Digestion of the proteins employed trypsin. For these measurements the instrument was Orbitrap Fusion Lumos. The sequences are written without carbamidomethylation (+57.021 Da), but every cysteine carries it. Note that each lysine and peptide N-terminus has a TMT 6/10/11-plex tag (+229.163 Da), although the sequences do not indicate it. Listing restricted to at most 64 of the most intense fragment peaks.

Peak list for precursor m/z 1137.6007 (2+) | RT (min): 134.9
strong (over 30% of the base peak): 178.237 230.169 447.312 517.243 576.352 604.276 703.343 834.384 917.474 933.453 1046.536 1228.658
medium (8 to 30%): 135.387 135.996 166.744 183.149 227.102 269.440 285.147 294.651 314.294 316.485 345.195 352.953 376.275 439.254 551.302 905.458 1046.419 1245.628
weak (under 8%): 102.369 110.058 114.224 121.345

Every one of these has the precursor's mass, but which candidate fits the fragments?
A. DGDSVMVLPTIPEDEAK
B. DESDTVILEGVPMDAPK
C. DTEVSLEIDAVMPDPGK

The answer is A. Counting the matched b and y ions gives 12 for A, 2 for B and 2 for C.

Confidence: 99%
What each peak is: {"PE internal": 227.102, "whole tag": 230.169, "b1": 345.195, "y1": 376.275, "y2": 447.312, "b3": 517.243, "y3": 576.352, "b4": 604.276, "b5": 703.343, "b6": 834.384, "a7": 905.458, "y6": 917.474, "b7": 933.453, "b8": 1046.536, "y9": 1228.658}